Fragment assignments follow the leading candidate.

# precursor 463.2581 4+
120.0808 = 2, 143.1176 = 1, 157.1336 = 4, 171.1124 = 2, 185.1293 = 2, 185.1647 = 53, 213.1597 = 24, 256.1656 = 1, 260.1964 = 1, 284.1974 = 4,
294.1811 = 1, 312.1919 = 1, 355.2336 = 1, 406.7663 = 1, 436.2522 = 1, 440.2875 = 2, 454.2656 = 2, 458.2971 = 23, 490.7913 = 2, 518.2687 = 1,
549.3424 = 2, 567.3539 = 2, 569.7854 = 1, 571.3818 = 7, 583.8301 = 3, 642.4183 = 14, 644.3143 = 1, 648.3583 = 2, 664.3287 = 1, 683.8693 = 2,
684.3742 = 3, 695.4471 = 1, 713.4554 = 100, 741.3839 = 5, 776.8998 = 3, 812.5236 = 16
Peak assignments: {"y8++": 490.7913, "y9++ +W": 583.8301, "y10++ +E": 648.3583, "y11++ +A": 683.8693, "y12++ +D": 741.3839, "y13++ +A": 776.8998, "y13+++": 518.2687, "b2 +AL": 185.1293, "a2": 157.1336}
Possible sequences:
* ALLADAEWAEKIRHAR - 90%
Mods: none
Molecular formula: C82H132N26O23
Protein match: NADH:flavin oxidoreductase/NADH oxidase (Amuc_1951, B2UNP8)
Protein positions: 336-351
Species: Akkermansia muciniphila
Measured neutral mass: 1849.003 Da

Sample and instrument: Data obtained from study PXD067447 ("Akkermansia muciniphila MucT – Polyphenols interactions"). The sample originates from Akkermansia muciniphila ATCC BAA-835. Conditions of this sample: strain: MucT (ATCC BAA-835); material: cells; medium: basal medium; treatment: vehicle control; time: 21 h. Proteins were cut into peptides with trypsin. Peptides were fragmented with HCD and the spectra were recorded on Orbitrap Exploris 480.